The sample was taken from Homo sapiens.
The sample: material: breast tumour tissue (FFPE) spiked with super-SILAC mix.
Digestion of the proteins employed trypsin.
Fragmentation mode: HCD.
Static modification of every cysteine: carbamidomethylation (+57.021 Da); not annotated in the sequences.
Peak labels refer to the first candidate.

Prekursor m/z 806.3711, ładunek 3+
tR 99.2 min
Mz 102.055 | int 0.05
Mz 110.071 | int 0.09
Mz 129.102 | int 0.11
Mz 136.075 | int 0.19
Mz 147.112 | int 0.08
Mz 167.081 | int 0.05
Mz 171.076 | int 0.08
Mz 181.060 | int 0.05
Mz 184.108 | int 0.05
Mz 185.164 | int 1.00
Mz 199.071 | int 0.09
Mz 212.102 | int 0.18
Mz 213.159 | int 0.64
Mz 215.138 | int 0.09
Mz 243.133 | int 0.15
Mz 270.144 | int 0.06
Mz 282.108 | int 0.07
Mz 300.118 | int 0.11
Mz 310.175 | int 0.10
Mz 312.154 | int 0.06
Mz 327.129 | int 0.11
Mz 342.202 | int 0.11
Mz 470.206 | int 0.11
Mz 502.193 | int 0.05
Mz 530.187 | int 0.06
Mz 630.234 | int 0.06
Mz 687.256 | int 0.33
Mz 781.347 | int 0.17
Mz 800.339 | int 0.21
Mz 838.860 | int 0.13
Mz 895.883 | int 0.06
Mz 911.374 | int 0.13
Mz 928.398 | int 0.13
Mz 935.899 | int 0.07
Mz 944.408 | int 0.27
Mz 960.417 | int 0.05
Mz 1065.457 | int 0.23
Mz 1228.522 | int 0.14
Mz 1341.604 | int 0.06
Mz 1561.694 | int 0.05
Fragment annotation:
m/z 147.11: y1+ +K
m/z 310.18: y2+ +Y
m/z 470.21: y3+ +C
m/z 630.23: y4+ +C
m/z 687.26: y5+ +G
m/z 800.34: y6+ +I
m/z 928.40: y7+ +Q
m/z 1065.46: y8+ +H
m/z 1228.52: y9+ +Y
m/z 1341.60: y10+ +L
m/z 1561.69: y12+ +GY
m/z 781.35: y12++
m/z 838.86: y13++ +N[Deamidated]
m/z 895.88: y14++ +N
m/z 944.41: y15++ +P
m/z 213.16: b2+ +VL
m/z 342.20: b3+ +E
m/z 129.10: y1-H2O+
m/z 911.37: y7-NH3+
m/z 935.90: y15-NH3++
m/z 185.16: a2+
m/z 184.11: int. PN-CO
m/z 212.10: int. PN
m/z 215.14: int. LE-CO
m/z 243.13: int. LE
m/z 327.13: int. PNN[Deamidated]
m/z 102.06: immonium E
m/z 110.07: immonium H
m/z 136.08: immonium Y
Ranking: {"VLESTPNN[Deamidated]GYLYHQIGCCYK": "98%"}
Mods: deamidation on N8
Molecular formula: C106H157N27O34S2
Theoretical neutral mass: 2416.0828 Da
Error: +3.6 ppm
Explained intensity: 88%
Protein: Interferon-induced protein with tetratricopeptide repeats 3 (IFIT3, O14879)
Measured neutral mass: 2416.091 Da